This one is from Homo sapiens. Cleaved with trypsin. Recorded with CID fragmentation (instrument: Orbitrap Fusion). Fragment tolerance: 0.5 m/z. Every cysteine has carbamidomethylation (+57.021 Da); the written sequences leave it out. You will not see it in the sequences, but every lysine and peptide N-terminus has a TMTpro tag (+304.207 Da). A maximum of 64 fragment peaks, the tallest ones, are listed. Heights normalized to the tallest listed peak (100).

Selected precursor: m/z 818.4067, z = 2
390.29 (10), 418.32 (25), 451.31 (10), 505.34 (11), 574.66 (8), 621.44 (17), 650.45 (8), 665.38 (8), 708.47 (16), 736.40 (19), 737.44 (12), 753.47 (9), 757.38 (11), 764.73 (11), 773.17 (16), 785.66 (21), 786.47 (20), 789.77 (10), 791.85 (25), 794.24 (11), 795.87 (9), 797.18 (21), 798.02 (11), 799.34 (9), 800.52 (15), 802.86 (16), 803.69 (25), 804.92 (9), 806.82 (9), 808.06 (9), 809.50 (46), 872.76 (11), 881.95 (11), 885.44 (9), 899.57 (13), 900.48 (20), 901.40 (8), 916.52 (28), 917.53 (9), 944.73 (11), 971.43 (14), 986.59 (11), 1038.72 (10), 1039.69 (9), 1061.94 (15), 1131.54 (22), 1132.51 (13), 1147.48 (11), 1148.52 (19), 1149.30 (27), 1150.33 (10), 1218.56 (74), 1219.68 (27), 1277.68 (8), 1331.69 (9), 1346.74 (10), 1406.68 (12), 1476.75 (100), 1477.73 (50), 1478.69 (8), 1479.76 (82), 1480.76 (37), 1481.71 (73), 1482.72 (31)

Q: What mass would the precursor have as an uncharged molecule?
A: Neutral mass: 1634.799 Da; formula: (m/z − 1.00728) × 2.

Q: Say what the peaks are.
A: 650.45 -> y6+; 900.48 -> y8+ +YS; 971.43 -> y9+ +A; 1131.54 -> y10+ +C; 1218.56 -> y11+ +S; 418.32 -> b1+ +L; 505.34 -> b2+ +S; 665.38 -> b3+ +C; 736.40 -> b4+ +A; 899.57 -> b5+ +Y; 986.59 -> b6+ +S; 1277.68 -> b9+ +GFS; 1346.74 -> b10-H2O+; 390.29 -> a1+; 708.47 -> a4+; 809.50 -> parent-H2O++; 901.40 -> y8+ M+1; 1132.51 -> y10+ M+1; 1219.68 -> y11+ M+1

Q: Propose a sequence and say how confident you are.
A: LSCAYSGFSSPR 99%

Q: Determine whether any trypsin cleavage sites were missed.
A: No, none.